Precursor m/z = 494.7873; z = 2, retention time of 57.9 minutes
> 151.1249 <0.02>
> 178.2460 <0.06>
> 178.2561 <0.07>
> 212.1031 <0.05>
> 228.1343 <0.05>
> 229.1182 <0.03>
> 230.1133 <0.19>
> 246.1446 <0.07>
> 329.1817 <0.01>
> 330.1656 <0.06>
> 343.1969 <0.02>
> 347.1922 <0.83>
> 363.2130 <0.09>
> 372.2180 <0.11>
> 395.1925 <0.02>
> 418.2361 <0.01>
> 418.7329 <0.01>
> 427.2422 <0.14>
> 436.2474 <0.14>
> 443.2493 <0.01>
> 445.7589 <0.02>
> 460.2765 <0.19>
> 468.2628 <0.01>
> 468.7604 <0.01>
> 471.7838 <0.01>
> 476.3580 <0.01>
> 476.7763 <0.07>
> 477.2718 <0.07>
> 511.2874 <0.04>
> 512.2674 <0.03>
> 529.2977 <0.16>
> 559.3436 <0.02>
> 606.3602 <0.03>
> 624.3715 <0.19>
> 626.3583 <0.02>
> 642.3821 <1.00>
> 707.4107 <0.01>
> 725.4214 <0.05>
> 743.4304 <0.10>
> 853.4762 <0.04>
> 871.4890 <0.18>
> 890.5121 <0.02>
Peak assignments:
m/z 246.1446: y2 +QV
m/z 347.1922: y3 +T
m/z 460.2765: y4 +L
m/z 559.3436: y5 +V
m/z 230.1133: b2 +QT
m/z 529.2977: b5 +SLV
m/z 642.3821: b6 +L
m/z 743.4304: b7 +T
m/z 871.4890: b8 +Q
m/z 228.1343: y2-H2O
m/z 229.1182: y2-NH3
m/z 329.1817: y3-H2O
m/z 330.1656: y3-NH3
m/z 443.2493: y4-NH3
m/z 212.1031: b2-H2O
m/z 511.2874: b5-H2O
m/z 512.2674: b5-NH3
m/z 624.3715: b6-H2O
m/z 725.4214: b7-H2O
m/z 853.4762: b8-H2O
m/z 343.1969: internal-LTQ
Assignment: QTSLVLTQV (0.55) / QLSTVITQV (0.30)
Another sequence also explains some of the peaks.

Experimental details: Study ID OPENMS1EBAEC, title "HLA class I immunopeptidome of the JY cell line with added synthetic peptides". Sample origin: Homo sapiens. Digestion protocol: none (no protease). Frag. method: CID.